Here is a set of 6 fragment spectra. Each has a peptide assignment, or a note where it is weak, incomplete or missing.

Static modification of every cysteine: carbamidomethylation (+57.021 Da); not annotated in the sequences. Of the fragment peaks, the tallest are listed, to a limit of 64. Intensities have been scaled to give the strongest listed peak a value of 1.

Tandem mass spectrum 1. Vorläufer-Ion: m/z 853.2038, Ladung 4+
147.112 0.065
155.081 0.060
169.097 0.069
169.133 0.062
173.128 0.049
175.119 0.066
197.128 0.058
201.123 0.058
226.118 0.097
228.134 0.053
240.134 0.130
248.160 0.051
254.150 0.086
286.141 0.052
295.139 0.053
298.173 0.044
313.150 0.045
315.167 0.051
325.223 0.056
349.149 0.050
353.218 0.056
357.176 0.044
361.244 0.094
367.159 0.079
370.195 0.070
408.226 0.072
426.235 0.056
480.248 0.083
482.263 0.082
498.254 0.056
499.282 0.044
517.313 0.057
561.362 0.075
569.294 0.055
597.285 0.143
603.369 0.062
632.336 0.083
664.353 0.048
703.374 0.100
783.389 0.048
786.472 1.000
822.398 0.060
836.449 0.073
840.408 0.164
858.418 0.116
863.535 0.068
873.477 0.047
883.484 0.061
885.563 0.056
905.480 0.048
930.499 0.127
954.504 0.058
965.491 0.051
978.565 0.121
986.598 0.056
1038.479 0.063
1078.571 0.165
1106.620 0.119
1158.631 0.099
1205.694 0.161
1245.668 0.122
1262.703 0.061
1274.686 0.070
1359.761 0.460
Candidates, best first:
- EATTLAN[Deamidated]GVLASLNLPAAIEDVSGDTVPQSILTK: fairly confident, 85%
- something unlisted: doubtful, 15%
Theoretical neutral mass: 3408.7876 Da
Neutral mass: 3408.786 Da
Identified fragments:
147.112 0.065 y1+
155.081 0.060 n/a
169.097 0.069 n/a
169.133 0.062 n/a
173.128 0.049 n/a
175.119 0.066 n/a
197.128 0.058 n/a
201.123 0.058 n/a
226.118 0.097 n/a
228.134 0.053 n/a
240.134 0.130 int. PAA
248.160 0.051 y2+
254.150 0.086 n/a
286.141 0.052 n/a
295.139 0.053 int. PQS-H2O
298.173 0.044 n/a
313.150 0.045 int. PQS
315.167 0.051 int. SLN
325.223 0.056 n/a
349.149 0.050 n/a
353.218 0.056 int. LPAA
357.176 0.044 int. LAN[Deamidated]G
361.244 0.094 y3+
367.159 0.079 n/a
370.195 0.070 n/a
408.226 0.072 n/a
426.235 0.056 int. TVPQ
480.248 0.083 n/a
482.263 0.082 int. PAAIE
498.254 0.056 b5-H2O+
499.282 0.044 n/a
517.313 0.057 n/a
561.362 0.075 y5+
569.294 0.055 b6-H2O+
597.285 0.143 int. PAAIED
603.369 0.062 n/a
632.336 0.083 n/a
664.353 0.048 y13-NH3++
703.374 0.100 n/a
783.389 0.048 n/a
786.472 1.000 y7+
822.398 0.060 n/a
836.449 0.073 n/a
840.408 0.164 b9-H2O+
858.418 0.116 b9+
863.535 0.068 n/a
873.477 0.047 n/a
883.484 0.061 n/a
885.563 0.056 n/a
905.480 0.048 n/a
930.499 0.127 n/a
954.504 0.058 n/a
965.491 0.051 n/a
978.565 0.121 n/a
986.598 0.056 y9+
1038.479 0.063 n/a
1078.571 0.165 n/a
1106.620 0.119 n/a
1158.631 0.099 y11+
1205.694 0.161 n/a
1245.668 0.122 y12+
1262.703 0.061 n/a
1274.686 0.070 n/a
1359.761 0.460 n/a

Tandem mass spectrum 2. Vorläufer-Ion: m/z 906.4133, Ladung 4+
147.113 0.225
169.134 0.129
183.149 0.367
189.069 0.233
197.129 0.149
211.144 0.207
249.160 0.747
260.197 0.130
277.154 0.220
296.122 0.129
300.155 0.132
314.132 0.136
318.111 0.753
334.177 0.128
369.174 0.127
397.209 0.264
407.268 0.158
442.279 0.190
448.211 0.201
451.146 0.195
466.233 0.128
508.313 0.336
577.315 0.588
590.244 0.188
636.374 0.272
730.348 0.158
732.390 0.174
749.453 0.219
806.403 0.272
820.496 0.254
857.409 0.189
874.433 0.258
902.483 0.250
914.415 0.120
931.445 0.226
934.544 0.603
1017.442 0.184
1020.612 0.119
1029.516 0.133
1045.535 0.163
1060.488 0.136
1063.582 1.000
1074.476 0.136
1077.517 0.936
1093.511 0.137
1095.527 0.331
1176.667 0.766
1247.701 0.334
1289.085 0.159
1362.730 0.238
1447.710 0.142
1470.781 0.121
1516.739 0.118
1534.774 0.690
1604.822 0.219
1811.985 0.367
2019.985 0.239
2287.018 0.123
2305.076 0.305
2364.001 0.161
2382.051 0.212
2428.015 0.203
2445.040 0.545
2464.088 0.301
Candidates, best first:
- MGEMPLADSILCDGLTDAFHNYHMGITAENVAK picked at isotope +1: tentative, 60%
- MGEMPLADSILCDGLTDAFHN[Deamidated]YHMGITAENVAK: doubtful, 10%
- something unlisted: doubtful, 30%
Neutral mass: 3621.624 Da (M+1 peak)
Identified fragments (top candidate):
147.113 0.225 y1+
169.134 0.129 n/a
183.149 0.367 n/a
189.069 0.233 b2+
197.129 0.149 n/a
211.144 0.207 n/a
249.160 0.747 n/a
260.197 0.130 n/a
277.154 0.220 n/a
296.122 0.129 n/a
300.155 0.132 n/a
314.132 0.136 n/a
318.111 0.753 b3+
334.177 0.128 n/a
369.174 0.127 n/a
397.209 0.264 n/a
407.268 0.158 n/a
442.279 0.190 n/a
448.211 0.201 n/a
451.146 0.195 n/a
466.233 0.128 n/a
508.313 0.336 n/a
577.315 0.588 n/a
590.244 0.188 n/a
636.374 0.272 n/a
730.348 0.158 y20+++
732.390 0.174 y7+
749.453 0.219 n/a
806.403 0.272 n/a
820.496 0.254 n/a
857.409 0.189 y15-H2O++
874.433 0.258 n/a
902.483 0.250 y9+
914.415 0.120 n/a
931.445 0.226 n/a
934.544 0.603 n/a
1017.442 0.184 n/a
1020.612 0.119 n/a
1029.516 0.133 n/a
1045.535 0.163 n/a
1060.488 0.136 n/a
1063.582 1.000 n/a
1074.476 0.136 n/a
1077.517 0.936 n/a
1093.511 0.137 n/a
1095.527 0.331 n/a
1176.667 0.766 n/a
1247.701 0.334 n/a
1289.085 0.159 y23++
1362.730 0.238 n/a
1447.710 0.142 y13+
1470.781 0.121 n/a
1516.739 0.118 n/a
1534.774 0.690 n/a
1604.822 0.219 n/a
1811.985 0.367 n/a
2019.985 0.239 n/a
2287.018 0.123 y21-NH3+
2305.076 0.305 n/a
2364.001 0.161 n/a
2382.051 0.212 n/a
2428.015 0.203 n/a
2445.040 0.545 n/a
2464.088 0.301 y22+

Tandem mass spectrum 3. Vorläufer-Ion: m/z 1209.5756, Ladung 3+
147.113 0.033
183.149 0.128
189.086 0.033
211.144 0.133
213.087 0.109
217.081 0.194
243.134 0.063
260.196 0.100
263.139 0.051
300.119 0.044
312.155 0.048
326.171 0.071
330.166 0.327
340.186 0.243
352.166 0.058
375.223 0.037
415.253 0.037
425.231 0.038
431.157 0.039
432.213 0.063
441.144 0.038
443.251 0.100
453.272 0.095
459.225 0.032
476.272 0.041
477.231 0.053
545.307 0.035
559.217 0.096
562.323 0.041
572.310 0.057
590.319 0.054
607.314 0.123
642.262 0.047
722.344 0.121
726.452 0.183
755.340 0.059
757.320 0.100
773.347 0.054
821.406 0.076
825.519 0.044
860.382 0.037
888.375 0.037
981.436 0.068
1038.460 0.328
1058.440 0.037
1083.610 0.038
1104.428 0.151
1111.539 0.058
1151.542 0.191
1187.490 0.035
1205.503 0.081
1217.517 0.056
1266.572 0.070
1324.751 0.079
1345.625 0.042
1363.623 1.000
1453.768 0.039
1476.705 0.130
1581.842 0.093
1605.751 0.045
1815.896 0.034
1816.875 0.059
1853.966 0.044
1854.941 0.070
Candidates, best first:
- SELLFPSDM[Oxidation]QTLSSEEPLELPDLGCVDMTDLK picked at isotope +1: fairly confident, 90%
Theoretical neutral mass: 3624.6773 Da
Taxon: Cricetulus griseus
Neutral mass: 3625.705 Da (M+1 peak)
Identified fragments:
147.113 0.033 y1+
183.149 0.128 int. PL-CO
189.086 0.033 a2+
211.144 0.133 int. PL
213.087 0.109 int. PD
217.081 0.194 b2+
243.134 0.063 int. EL
260.196 0.100 y2+
263.139 0.051 n/a
300.119 0.044 int. PSD
312.155 0.048 b3-H2O+
326.171 0.071 int. LPD
330.166 0.327 b3+
340.186 0.243 int. EPL
352.166 0.058 n/a
375.223 0.037 y3+
415.253 0.037 a4+
425.231 0.038 n/a
431.157 0.039 n/a
432.213 0.063 n/a
441.144 0.038 n/a
443.251 0.100 b4+
453.272 0.095 int. PLEL
459.225 0.032 n/a
476.272 0.041 y4+
477.231 0.053 n/a
545.307 0.035 n/a
559.217 0.096 n/a
562.323 0.041 a5+
572.310 0.057 b5-H2O+
590.319 0.054 b5+
607.314 0.123 y5+
642.262 0.047 n/a
722.344 0.121 y6+
726.452 0.183 n/a
755.340 0.059 n/a
757.320 0.100 n/a
773.347 0.054 n/a
821.406 0.076 y7+
825.519 0.044 n/a
860.382 0.037 n/a
888.375 0.037 n/a
981.436 0.068 y8+
1038.460 0.328 y9+
1058.440 0.037 n/a
1083.610 0.038 n/a
1104.428 0.151 n/a
1111.539 0.058 n/a
1151.542 0.191 y10+
1187.490 0.035 n/a
1205.503 0.081 n/a
1217.517 0.056 n/a
1266.572 0.070 y11+
1324.751 0.079 n/a
1345.625 0.042 y12-H2O+
1363.623 1.000 y12+
1453.768 0.039 n/a
1476.705 0.130 y13+
1581.842 0.093 n/a
1605.751 0.045 y14+
1815.896 0.034 y16+
1816.875 0.059 n/a
1853.966 0.044 n/a
1854.941 0.070 n/a

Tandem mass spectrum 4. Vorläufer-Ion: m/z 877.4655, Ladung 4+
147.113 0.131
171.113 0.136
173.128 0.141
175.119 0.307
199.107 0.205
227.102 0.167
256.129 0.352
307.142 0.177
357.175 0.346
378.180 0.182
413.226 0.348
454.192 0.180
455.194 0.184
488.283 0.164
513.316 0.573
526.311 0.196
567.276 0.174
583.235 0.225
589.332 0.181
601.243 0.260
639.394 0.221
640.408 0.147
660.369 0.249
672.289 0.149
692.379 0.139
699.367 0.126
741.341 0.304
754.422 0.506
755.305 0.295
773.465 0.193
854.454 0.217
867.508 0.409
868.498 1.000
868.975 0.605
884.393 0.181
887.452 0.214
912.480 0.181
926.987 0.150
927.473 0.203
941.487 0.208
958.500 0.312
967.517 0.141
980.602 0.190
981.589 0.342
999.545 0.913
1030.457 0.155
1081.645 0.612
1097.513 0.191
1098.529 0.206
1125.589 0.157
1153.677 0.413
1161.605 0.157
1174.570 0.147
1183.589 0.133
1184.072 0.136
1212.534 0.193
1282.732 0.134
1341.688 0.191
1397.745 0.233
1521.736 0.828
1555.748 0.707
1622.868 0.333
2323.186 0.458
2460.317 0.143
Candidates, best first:
- RATEQLQTALRDPAALPTLCDLLASATDPQIR picked at isotope +1: fairly confident, 90%
Theoretical neutral mass: 3504.8359 Da
Taxon: Cricetulus griseus
Neutral mass: 3505.833 Da (M+1 peak)
Identified fragments:
147.113 0.131 n/a
171.113 0.136 n/a
173.128 0.141 n/a
175.119 0.307 y1+
199.107 0.205 n/a
227.102 0.167 n/a
256.129 0.352 n/a
307.142 0.177 n/a
357.175 0.346 n/a
378.180 0.182 n/a
413.226 0.348 n/a
454.192 0.180 n/a
455.194 0.184 n/a
488.283 0.164 n/a
513.316 0.573 y4+
526.311 0.196 n/a
567.276 0.174 n/a
583.235 0.225 n/a
589.332 0.181 n/a
601.243 0.260 n/a
639.394 0.221 n/a
640.408 0.147 n/a
660.369 0.249 n/a
672.289 0.149 n/a
692.379 0.139 b12++
699.367 0.126 b6+
741.341 0.304 n/a
754.422 0.506 n/a
755.305 0.295 n/a
773.465 0.193 n/a
854.454 0.217 n/a
867.508 0.409 n/a
868.498 1.000 n/a
868.975 0.605 n/a
884.393 0.181 n/a
887.452 0.214 y8+
912.480 0.181 n/a
926.987 0.150 n/a
927.473 0.203 n/a
941.487 0.208 y9-NH3+
958.500 0.312 y9+
967.517 0.141 b18++
980.602 0.190 n/a
981.589 0.342 n/a
999.545 0.913 n/a
1030.457 0.155 n/a
1081.645 0.612 n/a
1097.513 0.191 n/a
1098.529 0.206 n/a
1125.589 0.157 n/a
1153.677 0.413 n/a
1161.605 0.157 b21++
1174.570 0.147 n/a
1183.589 0.133 n/a
1184.072 0.136 n/a
1212.534 0.193 n/a
1282.732 0.134 n/a
1341.688 0.191 n/a
1397.745 0.233 n/a
1521.736 0.828 n/a
1555.748 0.707 y14-NH3+
1622.868 0.333 b15+
2323.186 0.458 n/a
2460.317 0.143 n/a

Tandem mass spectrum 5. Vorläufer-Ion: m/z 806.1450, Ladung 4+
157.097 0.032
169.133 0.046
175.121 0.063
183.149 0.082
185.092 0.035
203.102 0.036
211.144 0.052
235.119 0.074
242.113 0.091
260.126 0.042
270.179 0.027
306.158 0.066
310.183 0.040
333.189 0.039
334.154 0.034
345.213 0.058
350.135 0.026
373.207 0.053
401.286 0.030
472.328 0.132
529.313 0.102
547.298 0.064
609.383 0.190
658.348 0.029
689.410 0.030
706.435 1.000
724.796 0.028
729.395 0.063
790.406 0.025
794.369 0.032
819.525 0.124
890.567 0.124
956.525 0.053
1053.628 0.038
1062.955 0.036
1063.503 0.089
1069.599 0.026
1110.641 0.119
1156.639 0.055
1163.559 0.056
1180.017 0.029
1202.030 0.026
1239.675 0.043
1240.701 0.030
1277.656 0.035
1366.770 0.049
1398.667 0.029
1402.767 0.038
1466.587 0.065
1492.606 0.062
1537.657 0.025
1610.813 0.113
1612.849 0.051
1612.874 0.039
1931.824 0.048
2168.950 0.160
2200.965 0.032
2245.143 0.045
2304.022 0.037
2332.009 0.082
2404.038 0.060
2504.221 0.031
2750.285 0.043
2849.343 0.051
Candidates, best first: unknown
Neutral mass: 3220.551 Da

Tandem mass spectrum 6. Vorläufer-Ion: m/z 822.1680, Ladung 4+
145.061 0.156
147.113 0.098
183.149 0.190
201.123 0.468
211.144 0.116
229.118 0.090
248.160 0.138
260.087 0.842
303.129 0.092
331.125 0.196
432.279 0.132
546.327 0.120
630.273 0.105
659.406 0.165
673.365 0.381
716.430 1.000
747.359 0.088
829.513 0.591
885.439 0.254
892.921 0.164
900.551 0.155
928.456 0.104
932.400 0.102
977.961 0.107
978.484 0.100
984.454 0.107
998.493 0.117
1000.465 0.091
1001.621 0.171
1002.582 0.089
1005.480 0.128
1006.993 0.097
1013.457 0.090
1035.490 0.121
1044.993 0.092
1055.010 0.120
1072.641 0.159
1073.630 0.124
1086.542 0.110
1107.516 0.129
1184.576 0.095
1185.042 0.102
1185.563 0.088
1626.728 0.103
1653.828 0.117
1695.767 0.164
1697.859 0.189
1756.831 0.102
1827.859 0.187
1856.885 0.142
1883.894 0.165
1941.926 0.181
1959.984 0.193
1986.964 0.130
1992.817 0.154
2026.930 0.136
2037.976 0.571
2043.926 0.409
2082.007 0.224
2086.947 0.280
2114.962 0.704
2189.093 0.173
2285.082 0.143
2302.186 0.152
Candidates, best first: no peptide assigned
Neutral mass: 3284.643 Da

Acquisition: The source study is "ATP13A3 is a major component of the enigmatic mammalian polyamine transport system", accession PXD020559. The origin of the sample is Cricetulus griseus. The sample was digested using trypsin. The peptides were measured on Q Exactive HF. Charge deconvolution was applied to those fragments whose charge was readable.